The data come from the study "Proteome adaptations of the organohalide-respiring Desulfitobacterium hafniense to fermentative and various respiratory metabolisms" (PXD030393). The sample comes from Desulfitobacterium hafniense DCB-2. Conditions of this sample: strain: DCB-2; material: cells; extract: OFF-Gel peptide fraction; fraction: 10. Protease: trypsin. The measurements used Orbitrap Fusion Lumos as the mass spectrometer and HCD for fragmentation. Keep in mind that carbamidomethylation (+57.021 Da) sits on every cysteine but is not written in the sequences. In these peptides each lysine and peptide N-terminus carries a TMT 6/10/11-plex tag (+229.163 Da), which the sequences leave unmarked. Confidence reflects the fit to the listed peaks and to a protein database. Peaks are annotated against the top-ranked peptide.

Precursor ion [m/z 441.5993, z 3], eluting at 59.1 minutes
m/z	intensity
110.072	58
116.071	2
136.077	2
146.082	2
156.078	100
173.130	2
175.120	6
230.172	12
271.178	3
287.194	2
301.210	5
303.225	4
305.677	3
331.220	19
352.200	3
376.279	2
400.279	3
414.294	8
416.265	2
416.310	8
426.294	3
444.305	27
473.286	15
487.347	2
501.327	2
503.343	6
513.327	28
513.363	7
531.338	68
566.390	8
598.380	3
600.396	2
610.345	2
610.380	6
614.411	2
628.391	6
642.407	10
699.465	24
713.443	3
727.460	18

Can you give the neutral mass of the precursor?
First m/z − 1.00728, then × 3: 1321.776 Da.

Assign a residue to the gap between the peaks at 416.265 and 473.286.
The interval measures 57.021 and matches glycine (G), residue mass 57.021.

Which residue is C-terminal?
R, that is, arginine.

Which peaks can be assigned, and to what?
- y1, 175.120
- y4, 416.265
- y5, 473.286
- y6, 610.345
- y6++, 305.677
- b1, 301.210
- b2, 414.294
- b3, 513.363
- b4, 642.407
- b5, 713.443
- y2-NH3, 271.178
- a4, 614.411
- Imm-H, 110.072
- tag ion, 230.172

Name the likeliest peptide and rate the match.
AIVEAHGGAIR
P(correct): 99%

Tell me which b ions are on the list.
b1, b2, b3, b4 and b5.

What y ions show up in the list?
y1, y4, y5 and y6.